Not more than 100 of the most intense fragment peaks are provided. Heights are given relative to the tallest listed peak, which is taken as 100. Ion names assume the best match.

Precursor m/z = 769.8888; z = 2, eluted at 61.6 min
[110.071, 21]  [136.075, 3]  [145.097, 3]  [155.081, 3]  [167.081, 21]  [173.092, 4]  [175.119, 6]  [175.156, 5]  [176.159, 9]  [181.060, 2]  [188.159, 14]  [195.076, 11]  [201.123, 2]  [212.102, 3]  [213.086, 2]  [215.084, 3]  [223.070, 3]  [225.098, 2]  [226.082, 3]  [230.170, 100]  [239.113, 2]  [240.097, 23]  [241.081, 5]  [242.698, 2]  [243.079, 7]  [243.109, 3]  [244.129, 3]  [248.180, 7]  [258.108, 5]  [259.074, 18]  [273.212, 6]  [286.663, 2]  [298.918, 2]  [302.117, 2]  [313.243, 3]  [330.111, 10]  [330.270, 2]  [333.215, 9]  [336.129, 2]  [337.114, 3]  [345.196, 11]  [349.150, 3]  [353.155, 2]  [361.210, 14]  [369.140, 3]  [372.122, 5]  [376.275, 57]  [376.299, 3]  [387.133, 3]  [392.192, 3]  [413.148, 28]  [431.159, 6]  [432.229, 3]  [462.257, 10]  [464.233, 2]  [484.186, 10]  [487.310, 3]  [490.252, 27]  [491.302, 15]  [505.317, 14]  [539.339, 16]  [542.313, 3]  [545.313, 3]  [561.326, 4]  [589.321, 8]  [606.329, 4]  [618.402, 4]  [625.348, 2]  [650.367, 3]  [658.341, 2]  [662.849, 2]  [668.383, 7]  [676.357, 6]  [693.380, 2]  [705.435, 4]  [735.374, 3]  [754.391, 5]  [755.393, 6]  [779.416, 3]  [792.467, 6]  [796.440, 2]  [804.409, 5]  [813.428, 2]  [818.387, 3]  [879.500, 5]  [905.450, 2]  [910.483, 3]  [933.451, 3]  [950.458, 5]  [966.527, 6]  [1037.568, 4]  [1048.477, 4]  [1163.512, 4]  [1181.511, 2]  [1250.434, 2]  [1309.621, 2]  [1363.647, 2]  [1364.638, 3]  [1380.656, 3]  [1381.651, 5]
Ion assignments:
376.28  y_1
491.30  y_2
606.33  y_3
735.37  y_4
950.46  y_6
361.21  b_1
490.25  b_2
589.32  b_3
676.36  b_4
804.41  b_5
933.45  b_6
1048.48  b_7
1163.51  b_8
658.34  b_4-18
333.22  a_1
462.26  a_2
561.33  a_3
230.17  intact tag
Sequences that fit: {"[+229.1629]-MEVSQEDDK[+229.1629]": "99%"}
Mods: a TMT 6/10/11-plex tag on the N-terminus and a TMT 6/10/11-plex tag on K9; Molecular formula: C58[13C]8H109N13[15N]2O24S; Calculated monoisotopic mass: 1537.7700 Da; Bonds covered: 8 of 8; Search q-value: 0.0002; Species: Homo sapiens; Order not fixed by the main ion series: none

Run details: The sample originates from Homo sapiens. Recorded for this sample: strain: KKU-213; material: biliary tract cancer cells; extract: whole proteome. Proteins were cut into peptides with trypsin. The instrument used was Q Exactive.